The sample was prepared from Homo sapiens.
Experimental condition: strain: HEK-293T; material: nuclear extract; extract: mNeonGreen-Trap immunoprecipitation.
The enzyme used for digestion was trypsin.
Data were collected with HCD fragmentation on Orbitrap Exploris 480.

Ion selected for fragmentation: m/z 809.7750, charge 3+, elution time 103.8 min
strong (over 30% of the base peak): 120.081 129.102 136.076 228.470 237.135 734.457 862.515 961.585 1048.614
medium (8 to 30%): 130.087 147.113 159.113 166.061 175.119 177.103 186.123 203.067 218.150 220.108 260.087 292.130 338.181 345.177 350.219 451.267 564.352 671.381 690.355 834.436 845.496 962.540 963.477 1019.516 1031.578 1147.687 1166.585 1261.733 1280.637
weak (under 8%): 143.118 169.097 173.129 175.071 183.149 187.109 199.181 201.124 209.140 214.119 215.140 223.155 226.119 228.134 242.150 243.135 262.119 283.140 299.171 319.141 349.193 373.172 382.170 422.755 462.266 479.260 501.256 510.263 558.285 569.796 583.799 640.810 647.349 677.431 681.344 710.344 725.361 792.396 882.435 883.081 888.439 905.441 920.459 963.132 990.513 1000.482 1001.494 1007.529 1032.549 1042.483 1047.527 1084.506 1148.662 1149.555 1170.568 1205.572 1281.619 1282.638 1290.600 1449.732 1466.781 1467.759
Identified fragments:
120.081 imm. F
136.076 imm. Y
159.113 internal VS-CO
169.097 internal VS-H2O
175.071 a2+
175.119 y1+
186.123 internal KG
187.109 internal VS
203.067 b2+
214.119 internal NV
228.134 internal VQ
260.087 b3+
262.119 internal FN
292.130 internal YQ
299.171 internal QGI
319.141 internal GFN
338.181 y2+
345.177 a4+
373.172 b4+
451.267 y3+
501.256 b10-H2O++
510.263 b10++
558.285 b6+
564.352 y4+
583.799 b11++
640.810 b12++
671.381 b7+
677.431 y5+
681.344 b13-H2O++
690.355 b13++
725.361 b14-NH3++
734.457 y6+
834.436 b8+
845.496 y7-NH3+
862.515 y7+
961.585 y8+
1019.516 b10+
1048.614 y9+
1147.687 y10+
1149.555 b11-NH3+
1166.585 b11+
1261.733 y11+
1280.637 b12+
Rank 1: SDGIKGLYQGFNVSVQGIIIYR
Estimated probability: 0.99
Mods: none | Elemental formula: C111H175N29O32 | Monoisotopic mass: 2426.2958 Da | Mass error: +3.0 ppm | Share of listed intensity explained: 59% | Backbone bonds with an ion: 18 of 21 | Protein: ADP/ATP translocase 2 (SLC25A5, P05141) | Protein's organism: Homo sapiens | Neutral mass: 2426.303 Da | Order not shown by the fragments: S1-D2, K5-G6, Q9-G10
Likely co-fragmented peptide: VHIEIGPDGRVTGEADVEFATHEDAVAAMAK/4 at m/z 809.65, with y1+ 147.113, y2+ 218.150, b2+ 237.135, y3+ 349.193, b3+ 350.219, b4+ 479.260, y9+ 905.441